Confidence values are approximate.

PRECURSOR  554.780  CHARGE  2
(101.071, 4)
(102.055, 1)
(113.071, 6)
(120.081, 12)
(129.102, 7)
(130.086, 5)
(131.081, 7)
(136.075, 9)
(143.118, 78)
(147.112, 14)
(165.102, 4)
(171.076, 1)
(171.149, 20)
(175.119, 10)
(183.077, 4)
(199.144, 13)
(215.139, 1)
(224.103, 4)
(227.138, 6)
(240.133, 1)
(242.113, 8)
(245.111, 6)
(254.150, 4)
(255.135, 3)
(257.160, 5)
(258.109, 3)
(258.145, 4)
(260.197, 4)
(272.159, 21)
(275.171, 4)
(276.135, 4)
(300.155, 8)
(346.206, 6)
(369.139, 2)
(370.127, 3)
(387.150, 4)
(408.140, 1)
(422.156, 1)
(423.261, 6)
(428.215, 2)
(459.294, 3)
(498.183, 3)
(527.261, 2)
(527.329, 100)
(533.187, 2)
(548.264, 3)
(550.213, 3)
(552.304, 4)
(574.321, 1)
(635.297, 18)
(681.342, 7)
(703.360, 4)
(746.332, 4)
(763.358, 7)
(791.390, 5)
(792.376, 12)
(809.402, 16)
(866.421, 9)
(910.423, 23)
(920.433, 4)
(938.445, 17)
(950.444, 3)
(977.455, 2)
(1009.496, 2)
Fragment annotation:
147.112	y(1)
260.197	y(2)
423.261	y(3)
552.304	y(4)
681.342	y(5)
809.402	y(6)
938.445	y(7)
300.155	b(2)
428.215	b(3)
129.102	y(1)-H2O
130.086	y(1)-NH3
791.390	y(6)-H2O
792.376	y(6)-NH3
920.433	y(7)-H2O
143.118	a(1)
272.159	a(2)
369.139	internal EQE-H2O
387.150	internal EQE
422.156	internal EEY
550.213	internal QEEY
101.071	Imm-Q
102.055	Imm-E
136.075	Imm-Y
Leading candidate: [+57.0215]-LEQEEYLK, probability 80% or something unlisted, probability 20%
Measured neutral mass: 1107.545 Da

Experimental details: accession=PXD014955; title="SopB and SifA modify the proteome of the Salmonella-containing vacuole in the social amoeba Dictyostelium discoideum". Species listed for the study: Dictyostelium discoideum and Salmonella enterica subsp. enterica serovar Typhimurium str. 14028S. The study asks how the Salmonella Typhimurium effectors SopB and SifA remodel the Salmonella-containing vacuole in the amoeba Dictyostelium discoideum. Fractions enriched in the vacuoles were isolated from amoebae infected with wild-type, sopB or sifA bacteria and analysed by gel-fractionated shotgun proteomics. Experimental condition: fraction: gel slice 2. Digestion enzyme: trypsin. Spectra were acquired by HCD fragmentation; the instrument was Q Exactive.